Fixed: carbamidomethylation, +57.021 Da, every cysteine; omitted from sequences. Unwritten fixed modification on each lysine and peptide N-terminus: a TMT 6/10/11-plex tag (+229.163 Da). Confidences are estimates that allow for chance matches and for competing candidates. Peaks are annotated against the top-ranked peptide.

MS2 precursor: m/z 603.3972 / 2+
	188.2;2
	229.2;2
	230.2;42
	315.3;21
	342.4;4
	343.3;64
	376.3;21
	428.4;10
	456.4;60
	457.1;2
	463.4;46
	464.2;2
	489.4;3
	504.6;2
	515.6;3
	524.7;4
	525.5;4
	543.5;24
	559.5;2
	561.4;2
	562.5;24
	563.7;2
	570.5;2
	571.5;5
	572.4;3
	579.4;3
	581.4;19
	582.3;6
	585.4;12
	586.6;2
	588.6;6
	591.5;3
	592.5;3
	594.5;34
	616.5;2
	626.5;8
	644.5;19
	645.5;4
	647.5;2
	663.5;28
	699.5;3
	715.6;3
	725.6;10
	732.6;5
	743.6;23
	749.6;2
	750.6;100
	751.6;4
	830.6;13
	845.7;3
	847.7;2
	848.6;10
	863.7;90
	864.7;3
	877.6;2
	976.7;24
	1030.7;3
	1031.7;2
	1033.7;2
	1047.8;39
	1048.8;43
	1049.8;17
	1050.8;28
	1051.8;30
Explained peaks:
376.3	y1
463.4	y2
562.5	y3
663.5	y4
750.6	y5
863.7	y6
343.3	b1
456.4	b2
543.5	b3
644.5	b4
743.6	b5
830.6	b6
732.6	y5-H2O
845.7	y6-H2O
626.5	b4-H2O
725.6	b5-H2O
315.3	a1
428.4	a2
515.6	a3
616.5	a4
715.6	a5
594.5	precursor-H2O^2
464.2	y2 13C
563.7	y3 13C
751.6	y5 13C
864.7	y6 13C
Proposed sequence: LISTVSK, near certain
PTMs: only the fixed ones | Calculated monoisotopic mass: 1204.7797 Da | Mass error: +0.1 ppm | Explained intensity: 64% | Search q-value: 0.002 | Protein match: RRP15-like protein (RRP15, Q9Y3B9) | Organism: Homo sapiens | Neutral mass: 1204.780 Da | Order taken from the database: none

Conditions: The sample under study is from Homo sapiens. The sample was digested using trypsin. Which instrument and fragmentation? Orbitrap Fusion Lumos and CID. Low-resolution MS/MS; allow 0.5 m/z on fragment masses.